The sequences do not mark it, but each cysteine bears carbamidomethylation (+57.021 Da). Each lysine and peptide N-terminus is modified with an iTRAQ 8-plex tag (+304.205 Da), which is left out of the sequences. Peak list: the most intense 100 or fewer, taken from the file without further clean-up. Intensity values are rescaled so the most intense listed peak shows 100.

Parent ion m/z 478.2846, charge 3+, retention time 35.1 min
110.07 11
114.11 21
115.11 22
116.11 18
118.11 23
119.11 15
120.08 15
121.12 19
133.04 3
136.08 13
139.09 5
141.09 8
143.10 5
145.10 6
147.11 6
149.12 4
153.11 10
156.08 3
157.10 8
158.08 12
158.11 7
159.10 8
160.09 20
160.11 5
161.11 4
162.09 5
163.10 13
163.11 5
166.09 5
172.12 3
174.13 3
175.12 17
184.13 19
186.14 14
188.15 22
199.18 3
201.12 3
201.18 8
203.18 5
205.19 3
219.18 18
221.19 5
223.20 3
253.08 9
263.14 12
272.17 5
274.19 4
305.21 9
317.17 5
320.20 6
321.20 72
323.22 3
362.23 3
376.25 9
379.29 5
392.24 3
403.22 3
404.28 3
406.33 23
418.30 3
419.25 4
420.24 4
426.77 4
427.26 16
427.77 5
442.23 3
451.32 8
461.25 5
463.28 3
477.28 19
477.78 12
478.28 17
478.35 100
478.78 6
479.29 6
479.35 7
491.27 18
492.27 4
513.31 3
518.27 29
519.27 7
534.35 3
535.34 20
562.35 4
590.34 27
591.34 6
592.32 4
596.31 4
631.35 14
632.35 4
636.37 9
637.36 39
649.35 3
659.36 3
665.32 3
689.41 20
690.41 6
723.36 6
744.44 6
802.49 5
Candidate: GEVVIIGATNR
Match confidence: confident, 99%
Formula: C55[13C]7H109N18[15N]O19 | Theoretical neutral mass: 1431.8352 Da | Mass error: -2.3 ppm | Explained intensity: 28% | Cleavages seen: 8 of 10 | Source protein: Tat-binding homolog 7 (C7M84_019902, A0A3R7QB34) | Organism: Penaeus vannamei | Precursor neutral mass: 1431.832 Da | Order not fixed by the main ion series: A8-N10
Matched peaks: 518.27 y5; 590.34 b3; 118.11 tag reporter; 115.11 tag reporter; 114.11 tag reporter; 689.41 b4; 121.12 tag reporter; 491.27 b2; 116.11 tag reporter; 175.12 y1; 119.11 tag reporter; 631.35 y6; 519.27 y5 M+1; 591.34 b3 M+1; 690.41 b4 M+1; 744.44 y7; 802.49 b5; 461.25 y4; 632.35 y6 M+1; 562.35 a3; 492.27 b2 M+1; 463.28 a2; 362.23 b1

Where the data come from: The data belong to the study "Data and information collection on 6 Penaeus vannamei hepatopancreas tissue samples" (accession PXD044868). The sample was taken from Penaeus vannamei. The sample: material: hepatopancreas; treatment: white spot syndrome virus infection; time: 12 h post infection. Enzyme: trypsin. The mass spectrometer was Q Exactive HF.